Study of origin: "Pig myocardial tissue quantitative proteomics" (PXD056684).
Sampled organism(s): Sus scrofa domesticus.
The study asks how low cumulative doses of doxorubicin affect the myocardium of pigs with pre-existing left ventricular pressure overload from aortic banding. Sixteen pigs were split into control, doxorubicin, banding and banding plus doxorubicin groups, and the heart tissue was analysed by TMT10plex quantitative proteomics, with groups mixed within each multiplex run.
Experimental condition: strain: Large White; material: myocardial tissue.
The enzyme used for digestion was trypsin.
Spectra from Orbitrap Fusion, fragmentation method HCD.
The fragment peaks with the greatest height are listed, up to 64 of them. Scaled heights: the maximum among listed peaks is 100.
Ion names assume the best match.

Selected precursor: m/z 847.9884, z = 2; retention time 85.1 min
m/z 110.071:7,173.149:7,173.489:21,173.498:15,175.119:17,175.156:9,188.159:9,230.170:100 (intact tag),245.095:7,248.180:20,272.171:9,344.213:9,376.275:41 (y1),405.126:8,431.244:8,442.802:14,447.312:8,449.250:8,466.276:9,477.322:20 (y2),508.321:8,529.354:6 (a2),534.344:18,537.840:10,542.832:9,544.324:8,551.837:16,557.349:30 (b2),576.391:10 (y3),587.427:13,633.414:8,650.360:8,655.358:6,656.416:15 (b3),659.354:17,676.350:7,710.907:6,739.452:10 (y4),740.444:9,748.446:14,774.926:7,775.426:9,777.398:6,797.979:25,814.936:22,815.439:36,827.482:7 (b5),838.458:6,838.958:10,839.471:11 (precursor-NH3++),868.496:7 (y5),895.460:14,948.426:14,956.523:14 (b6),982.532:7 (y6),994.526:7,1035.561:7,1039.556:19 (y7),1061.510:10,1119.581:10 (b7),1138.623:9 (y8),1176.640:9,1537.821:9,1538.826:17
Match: (tmt)-VK(succ)VGNEYVTK(tmt), probable, 90%
Elemental formula: C71[13C]8H129N15[15N]2O23
Precursor error: -2.0 ppm
Explained intensity: 36%
Bond coverage: 8 of 9
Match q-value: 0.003